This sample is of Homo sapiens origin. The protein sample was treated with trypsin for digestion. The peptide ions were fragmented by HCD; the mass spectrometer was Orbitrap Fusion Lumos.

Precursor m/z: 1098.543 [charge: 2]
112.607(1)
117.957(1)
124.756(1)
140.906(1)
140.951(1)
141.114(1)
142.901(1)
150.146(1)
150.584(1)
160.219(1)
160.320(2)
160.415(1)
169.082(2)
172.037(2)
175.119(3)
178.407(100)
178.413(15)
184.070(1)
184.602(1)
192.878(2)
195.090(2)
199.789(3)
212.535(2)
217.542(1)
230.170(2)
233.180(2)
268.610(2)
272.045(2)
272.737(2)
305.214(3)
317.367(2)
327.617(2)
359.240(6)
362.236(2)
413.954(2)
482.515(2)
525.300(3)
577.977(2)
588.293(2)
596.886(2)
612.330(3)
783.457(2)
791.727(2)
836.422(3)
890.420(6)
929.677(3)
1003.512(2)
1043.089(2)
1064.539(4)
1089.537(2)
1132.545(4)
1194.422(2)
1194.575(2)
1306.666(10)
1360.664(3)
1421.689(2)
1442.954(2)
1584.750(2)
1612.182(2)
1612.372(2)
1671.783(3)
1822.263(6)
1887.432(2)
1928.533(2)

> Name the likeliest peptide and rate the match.
[TMTpro]-GYSYDLEVEQAYDLAR
Probability correct: 99%

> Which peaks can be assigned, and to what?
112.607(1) ?
117.957(1) ?
124.756(1) ?
140.906(1) ?
140.951(1) ?
141.114(1) ?
142.901(1) ?
150.146(1) ?
150.584(1) ?
160.219(1) ?
160.320(2) ?
160.415(1) ?
169.082(2) ?
172.037(2) ?
175.119(3) y1
178.407(100) ?
178.413(15) ?
184.070(1) ?
184.602(1) ?
192.878(2) ?
195.090(2) ?
199.789(3) ?
212.535(2) ?
217.542(1) ?
230.170(2) ?
233.180(2) ?
268.610(2) ?
272.045(2) ?
272.737(2) ?
305.214(3) tag ion
317.367(2) ?
327.617(2) ?
359.240(6) y3
362.236(2) b1
413.954(2) ?
482.515(2) ?
525.300(3) b2
577.977(2) ?
588.293(2) y10-H2O²⁺
596.886(2) ?
612.330(3) b3
783.457(2) ?
791.727(2) ?
836.422(3) y7
890.420(6) b5
929.677(3) ?
1003.512(2) b6
1043.089(2) ?
1064.539(4) y9
1089.537(2) p-H2O²⁺
1132.545(4) b7
1194.422(2) ?
1194.575(2) ?
1306.666(10) y11
1360.664(3) b9
1421.689(2) y12
1442.954(2) ?
1584.750(2) y13
1612.182(2) ?
1612.372(2) ?
1671.783(3) y14
1822.263(6) ?
1887.432(2) ?
1928.533(2) ?

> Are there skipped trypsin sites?
Zero.

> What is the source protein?
Proteasome subunit beta type-5 (PSMB5, P28074), residues 201 to 216.

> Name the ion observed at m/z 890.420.
Peak m/z 890.420 -> b5: the first 5 residues (GYSYD), charge 1+.

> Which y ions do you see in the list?
y1, y3, y7, y9, y11, y12, y13 and y14.